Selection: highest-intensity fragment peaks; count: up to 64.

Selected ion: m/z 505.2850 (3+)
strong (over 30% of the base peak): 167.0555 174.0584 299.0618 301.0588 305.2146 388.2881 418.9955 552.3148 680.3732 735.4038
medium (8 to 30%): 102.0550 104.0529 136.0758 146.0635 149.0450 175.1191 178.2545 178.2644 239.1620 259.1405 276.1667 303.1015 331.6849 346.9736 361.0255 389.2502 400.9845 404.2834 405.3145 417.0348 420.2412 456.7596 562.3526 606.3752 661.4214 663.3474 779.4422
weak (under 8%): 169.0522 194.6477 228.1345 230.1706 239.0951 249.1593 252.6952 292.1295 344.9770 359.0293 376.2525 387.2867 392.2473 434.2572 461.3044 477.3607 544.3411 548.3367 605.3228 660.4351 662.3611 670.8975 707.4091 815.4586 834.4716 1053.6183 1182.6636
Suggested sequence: [Acetyl]-MEK[TMTpro]VQYLTR
Posterior probability: 99%
PTMs: acetylation on the N-terminus and a TMTpro tag on K3
Calculated monoisotopic mass: 1512.8295 Da
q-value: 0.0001
Species: Mus musculus
Neutral mass: 1512.833 Da
Interpreted peaks:
mz,ion
102.06,imm. E
104.05,imm. M
136.08,imm. Y
146.06,a1
174.06,b1
175.12,y1
259.14,y2-NH3
276.17,y2
303.10,b2
305.21,tag ion
331.68,y5-H2O²⁺
389.25,y3
552.31,y4
606.38,y7²⁺
660.44,K[TMTpro]VQ internal
661.42,EK[TMTpro]V internal
662.36,y5-H2O
663.35,y5-NH3
670.90,y8²⁺
680.37,y5
707.41,a3
735.40,b3
779.44,y6
834.47,b4

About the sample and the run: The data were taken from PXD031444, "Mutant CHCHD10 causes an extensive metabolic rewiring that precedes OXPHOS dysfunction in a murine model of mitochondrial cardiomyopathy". Material from Mus musculus was analysed. Sample conditions: material: heart. The proteins had been digested by trypsin. Fragmentation by HCD; spectra measured on Orbitrap Fusion Lumos.